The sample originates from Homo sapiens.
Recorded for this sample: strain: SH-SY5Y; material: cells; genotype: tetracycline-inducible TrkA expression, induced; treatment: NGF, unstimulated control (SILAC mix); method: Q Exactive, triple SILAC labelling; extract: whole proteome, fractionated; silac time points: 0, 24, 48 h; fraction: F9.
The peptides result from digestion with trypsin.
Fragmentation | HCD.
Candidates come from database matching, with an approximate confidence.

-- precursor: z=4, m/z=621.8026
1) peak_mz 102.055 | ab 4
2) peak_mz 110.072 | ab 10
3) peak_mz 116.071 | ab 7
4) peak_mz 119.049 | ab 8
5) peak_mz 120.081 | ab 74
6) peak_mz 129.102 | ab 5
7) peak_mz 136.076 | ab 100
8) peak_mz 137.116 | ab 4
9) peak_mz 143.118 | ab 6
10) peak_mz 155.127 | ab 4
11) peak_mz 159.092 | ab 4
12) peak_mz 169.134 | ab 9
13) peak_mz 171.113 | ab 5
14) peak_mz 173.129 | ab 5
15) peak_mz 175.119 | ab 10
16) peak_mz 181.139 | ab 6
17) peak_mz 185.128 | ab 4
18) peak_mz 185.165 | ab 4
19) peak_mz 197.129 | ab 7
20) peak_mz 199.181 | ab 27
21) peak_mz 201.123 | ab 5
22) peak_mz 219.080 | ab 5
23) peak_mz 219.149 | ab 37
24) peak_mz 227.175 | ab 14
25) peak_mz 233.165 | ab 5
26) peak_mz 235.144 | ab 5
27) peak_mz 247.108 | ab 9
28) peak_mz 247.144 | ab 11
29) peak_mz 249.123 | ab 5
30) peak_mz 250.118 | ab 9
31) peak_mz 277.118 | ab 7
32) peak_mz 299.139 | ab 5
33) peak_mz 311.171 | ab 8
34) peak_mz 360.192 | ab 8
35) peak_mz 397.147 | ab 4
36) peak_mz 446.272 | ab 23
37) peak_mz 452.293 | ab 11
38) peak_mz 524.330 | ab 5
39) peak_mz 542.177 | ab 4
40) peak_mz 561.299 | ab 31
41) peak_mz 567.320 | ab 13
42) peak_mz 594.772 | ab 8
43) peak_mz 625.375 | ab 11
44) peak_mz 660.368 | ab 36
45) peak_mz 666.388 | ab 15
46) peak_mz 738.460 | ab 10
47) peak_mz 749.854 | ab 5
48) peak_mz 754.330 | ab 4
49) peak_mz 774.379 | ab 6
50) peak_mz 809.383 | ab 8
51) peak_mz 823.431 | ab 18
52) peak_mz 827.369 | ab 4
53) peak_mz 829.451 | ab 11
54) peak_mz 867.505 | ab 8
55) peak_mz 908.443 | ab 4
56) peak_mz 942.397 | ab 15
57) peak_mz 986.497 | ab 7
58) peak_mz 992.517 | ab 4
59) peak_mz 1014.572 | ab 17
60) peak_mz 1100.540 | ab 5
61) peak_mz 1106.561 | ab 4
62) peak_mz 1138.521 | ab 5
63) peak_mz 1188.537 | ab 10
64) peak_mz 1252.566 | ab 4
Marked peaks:
175.119,y1 +R
446.272,y4 +TAV
561.299,y5 +D
660.368,y6 +V
823.431,y7 +Y
986.497,y8 +Y
1100.540,y9 +N
247.144,b2 +FV
1188.537,b11
594.772,b11++
749.854,b14++ +PVN
774.379,b7-H2O
219.149,a2
143.118,internal-GL-CO
169.134,internal-PV-CO
171.113,internal-GL
197.129,internal-PV
311.171,internal-PVN
397.147,internal-HSGD
110.072,imm. H
120.081,imm. F
136.076,imm. Y
Best hit: FVDGLM(+15.99)IHSGDPVNYYVDTAVR, strong, 90%
Theoretical neutral mass: 2483.1791 Da; Bond coverage: 9 of 21; Protein: Small ribosomal subunit protein uS3 (RPS3, P23396); Precursor neutral mass: 2483.181 Da